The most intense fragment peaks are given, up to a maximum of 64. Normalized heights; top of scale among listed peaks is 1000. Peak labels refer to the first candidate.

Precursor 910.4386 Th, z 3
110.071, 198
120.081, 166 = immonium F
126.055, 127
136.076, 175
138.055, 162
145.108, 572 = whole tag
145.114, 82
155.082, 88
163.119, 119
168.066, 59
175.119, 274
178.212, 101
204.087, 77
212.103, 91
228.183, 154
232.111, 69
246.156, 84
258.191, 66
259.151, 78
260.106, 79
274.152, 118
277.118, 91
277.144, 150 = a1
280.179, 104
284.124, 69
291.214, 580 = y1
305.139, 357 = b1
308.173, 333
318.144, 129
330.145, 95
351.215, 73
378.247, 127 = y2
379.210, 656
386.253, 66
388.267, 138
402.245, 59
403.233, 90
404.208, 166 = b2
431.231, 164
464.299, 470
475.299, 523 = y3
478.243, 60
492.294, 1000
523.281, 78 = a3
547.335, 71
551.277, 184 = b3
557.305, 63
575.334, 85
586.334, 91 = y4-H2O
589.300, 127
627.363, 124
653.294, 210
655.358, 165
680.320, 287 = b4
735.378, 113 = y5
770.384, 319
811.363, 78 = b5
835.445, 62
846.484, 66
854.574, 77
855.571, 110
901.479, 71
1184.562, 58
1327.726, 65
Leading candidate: [+144.1021]-C[+57.0215]VFEMPNENDK[+144.1021]LNDMEPSK[+144.1021]
Posterior probability: 0.99
Modified residues: an iTRAQ 4-plex tag on the N-terminus, carbamidomethylation on C1, an iTRAQ 4-plex tag on K11 and an iTRAQ 4-plex tag on K19
Monoisotopic mass: 2728.2872 Da
Mass error: +2.5 ppm
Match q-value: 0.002
Taxon: Mus musculus
Neutral mass: 2728.294 Da

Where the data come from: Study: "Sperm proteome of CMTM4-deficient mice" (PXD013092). Sample source (organism): Mus musculus. Cleaved with trypsin. Data were collected on Q Exactive.